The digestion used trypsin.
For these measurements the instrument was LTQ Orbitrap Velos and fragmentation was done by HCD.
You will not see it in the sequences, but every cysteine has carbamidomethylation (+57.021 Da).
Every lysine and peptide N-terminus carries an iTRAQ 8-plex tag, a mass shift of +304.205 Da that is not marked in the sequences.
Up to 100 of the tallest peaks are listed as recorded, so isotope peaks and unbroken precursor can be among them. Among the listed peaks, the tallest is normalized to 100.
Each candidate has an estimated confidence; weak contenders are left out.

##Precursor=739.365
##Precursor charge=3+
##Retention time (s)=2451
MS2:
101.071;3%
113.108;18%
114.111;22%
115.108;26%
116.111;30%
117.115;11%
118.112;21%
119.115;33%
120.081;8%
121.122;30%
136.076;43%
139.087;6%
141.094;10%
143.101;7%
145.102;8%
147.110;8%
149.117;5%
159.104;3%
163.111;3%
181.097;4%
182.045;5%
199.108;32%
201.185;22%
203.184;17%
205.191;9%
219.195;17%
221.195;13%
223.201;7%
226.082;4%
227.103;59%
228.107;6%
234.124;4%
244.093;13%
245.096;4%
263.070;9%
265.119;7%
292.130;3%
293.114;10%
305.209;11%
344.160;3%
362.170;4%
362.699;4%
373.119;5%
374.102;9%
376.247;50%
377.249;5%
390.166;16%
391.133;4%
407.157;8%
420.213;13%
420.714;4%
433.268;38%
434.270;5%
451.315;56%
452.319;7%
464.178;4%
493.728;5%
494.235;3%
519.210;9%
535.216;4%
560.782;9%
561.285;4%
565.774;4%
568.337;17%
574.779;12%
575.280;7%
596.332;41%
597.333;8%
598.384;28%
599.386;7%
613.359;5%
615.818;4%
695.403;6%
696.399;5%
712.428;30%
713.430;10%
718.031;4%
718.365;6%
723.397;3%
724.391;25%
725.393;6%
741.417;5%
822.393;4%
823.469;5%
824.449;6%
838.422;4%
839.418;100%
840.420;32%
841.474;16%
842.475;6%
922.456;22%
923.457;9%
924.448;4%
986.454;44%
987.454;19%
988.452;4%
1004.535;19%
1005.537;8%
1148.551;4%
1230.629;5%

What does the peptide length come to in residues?
13 amino acid residues.

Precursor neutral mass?
The calculation (m/z − 1.00728) × 3 returns 2215.073 Da.

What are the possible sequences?
* AGYQDM[+15.9949]PEYENFK, 99%

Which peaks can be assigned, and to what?
b5 at 839.418, internal PE at 227.103, y1 at 451.315, b1 at 376.247, b6 at 986.454, Imm-Y at 136.076, b3 at 596.332, b2 at 433.268, tag reporter at 119.115, b5+i at 840.420, internal PE-CO at 199.108, tag reporter at 121.122, y3 at 712.428, tag reporter at 116.111, y2 at 598.384, tag reporter at 115.108, b4 at 724.391, b6-CH4SO at 922.456, tag reporter at 114.111, tag reporter at 118.112, y5 at 1004.535, b6+i at 987.454, tag reporter at 113.108, a3 at 568.337, internal PEY at 390.166, y4 at 841.474, internal QD at 244.093, tag reporter at 117.115, whole tag at 305.209, y3+i at 713.430, internal EY at 293.114, b6-CH4SO+i at 923.457, internal DM[+15.9949] at 263.070, internal PEYE at 519.210, y5+i at 1005.537, b3+i at 597.333, internal YQD at 407.157, internal EY-CO at 265.119, y1+i at 452.319, y2+i at 599.386, b4+i at 725.393, y4+i at 842.475, y3-NH3 at 695.403, precursor-CH4SO³⁺+i at 718.365, y4-NH3 at 824.449, internal PE+i at 228.107, y4-H2O at 823.469, b1+i at 377.249, y7 at 1230.629, a4 at 696.399, b2+i at 434.270, internal M[+15.9949]P at 245.096, b5-NH3 at 822.393, b6+2i at 988.452, internal QDM[+15.9949] at 391.133, b6-CH4SO+2i at 924.448, y7²⁺ at 615.818, b8-CH4SO at 1148.551, internal GYQD at 464.178, precursor-CH4SO³⁺ at 718.031, Imm-Q at 101.071, internal YQ at 292.130

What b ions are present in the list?
b1, b2, b3, b4, b5 and b6.

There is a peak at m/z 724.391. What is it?
The ion b4 accounts for m/z 724.391: the first 4 residues (AGYQ), charge 1+.

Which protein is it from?
Protein transport protein SEC23 (Sec23b, A0A8I5ZKS5, Rattus norvegicus), residues 672 to 684.

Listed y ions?
y1, y2, y3, y4, y5 and y7.